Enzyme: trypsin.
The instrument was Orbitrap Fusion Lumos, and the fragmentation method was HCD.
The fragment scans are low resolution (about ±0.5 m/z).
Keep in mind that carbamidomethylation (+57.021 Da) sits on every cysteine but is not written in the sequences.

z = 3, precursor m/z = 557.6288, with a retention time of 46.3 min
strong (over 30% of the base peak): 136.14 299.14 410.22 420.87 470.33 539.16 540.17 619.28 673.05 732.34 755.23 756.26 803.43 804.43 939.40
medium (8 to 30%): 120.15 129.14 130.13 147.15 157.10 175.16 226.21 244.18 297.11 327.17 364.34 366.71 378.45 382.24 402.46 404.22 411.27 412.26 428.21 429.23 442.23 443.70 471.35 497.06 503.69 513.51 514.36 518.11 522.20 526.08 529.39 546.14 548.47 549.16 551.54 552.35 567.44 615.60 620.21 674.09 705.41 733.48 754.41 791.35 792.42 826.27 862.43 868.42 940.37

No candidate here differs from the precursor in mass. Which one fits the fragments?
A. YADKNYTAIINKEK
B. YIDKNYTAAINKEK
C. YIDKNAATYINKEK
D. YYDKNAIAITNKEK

D

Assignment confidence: very strong, 99%
Peak assignments:
immonium Y: 136.14
y1: 147.15
a2: 299.14
b2: 327.17
y6^2+: 366.71
y7^2+: 402.46
y3: 404.22
b8^2+: 470.33
y11^2+: 615.60
y5: 619.28
y5 13C: 620.21
y12^2+: 673.05
y6: 732.34
y6 13C: 733.48
b6: 755.23
b6 13C: 756.26
y7: 803.43
y7 13C: 804.43
b7: 868.42
b8: 939.40
b8 13C: 940.37